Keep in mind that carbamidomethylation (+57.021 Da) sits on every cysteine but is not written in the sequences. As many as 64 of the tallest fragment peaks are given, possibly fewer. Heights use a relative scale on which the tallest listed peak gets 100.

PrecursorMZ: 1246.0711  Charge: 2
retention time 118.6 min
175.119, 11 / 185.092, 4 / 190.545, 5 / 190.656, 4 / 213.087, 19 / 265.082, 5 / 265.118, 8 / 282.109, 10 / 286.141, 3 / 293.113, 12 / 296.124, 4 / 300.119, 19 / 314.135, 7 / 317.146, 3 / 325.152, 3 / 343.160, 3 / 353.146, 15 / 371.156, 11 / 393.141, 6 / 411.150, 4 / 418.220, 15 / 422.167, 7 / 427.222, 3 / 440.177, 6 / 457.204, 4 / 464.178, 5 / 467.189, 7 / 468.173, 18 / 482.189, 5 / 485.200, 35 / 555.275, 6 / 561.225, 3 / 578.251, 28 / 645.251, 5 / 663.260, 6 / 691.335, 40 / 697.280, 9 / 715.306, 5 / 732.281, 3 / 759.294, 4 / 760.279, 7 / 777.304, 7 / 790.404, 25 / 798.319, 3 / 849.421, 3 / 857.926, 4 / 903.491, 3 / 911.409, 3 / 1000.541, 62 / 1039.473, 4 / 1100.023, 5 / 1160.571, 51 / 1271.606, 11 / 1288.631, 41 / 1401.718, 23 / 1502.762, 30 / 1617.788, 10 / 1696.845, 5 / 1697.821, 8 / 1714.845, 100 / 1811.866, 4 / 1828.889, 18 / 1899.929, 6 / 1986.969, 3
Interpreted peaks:
175.119,y_1 +R
418.220,y_3 +GW
578.251,y_4 +C
691.335,y_5 +L
790.404,y_6 +V
903.491,y_7 +I
1000.541,y_8 +P
1160.571,y_9 +C
1288.631,y_10 +Q
1401.718,y_11 +L
1502.762,y_12 +T
1617.788,y_13 +D
1714.845,y_14 +P
857.926,y_14++
1828.889,y_15 +N
1899.929,y_16 +A
1986.969,y_17 +S
1100.023,y_19++ +PD
293.113,b_2 +YE
663.260,b_6
777.304,b_7 +N
561.225,y_4-NH3
1271.606,y_10-NH3
1696.845,y_14-H2O
1697.821,y_14-NH3
1811.866,y_15-NH3
645.251,b_6-H2O
759.294,b_7-H2O
760.279,b_7-NH3
265.118,a_2
185.092,int. PD-CO
213.087,int. PD
282.109,int. PDS-H2O
296.124,int. PDT-H2O
300.119,int. PDS
314.135,int. PDT
371.156,int. PDSA
427.222,int. PDTL
485.200,int. PDSAN
555.275,int. PDTLQ
715.306,int. PDTLQC
Leading candidate: YEPDSANPDTLQCPIVLCGWR (0.99)
Modified residues: only the fixed ones
Formula: C108H163N29O35S2
Error: -1.3 ppm
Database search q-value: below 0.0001
Protein: RNA cytosine C(5)-methyltransferase NSUN2 (Nsun2, Q1HFZ0)
Location: 660-680
Protein's organism: Mus musculus
Precursor neutral mass: 2490.128 Da
Residues whose order the peaks leave open: Y1-E2, P3-D4, G19-W20

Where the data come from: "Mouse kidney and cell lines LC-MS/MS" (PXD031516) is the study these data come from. The sample originates from Mus musculus. Recorded for this sample: genotype: wild type. Proteolysis was carried out with trypsin. Peptides were fragmented with HCD.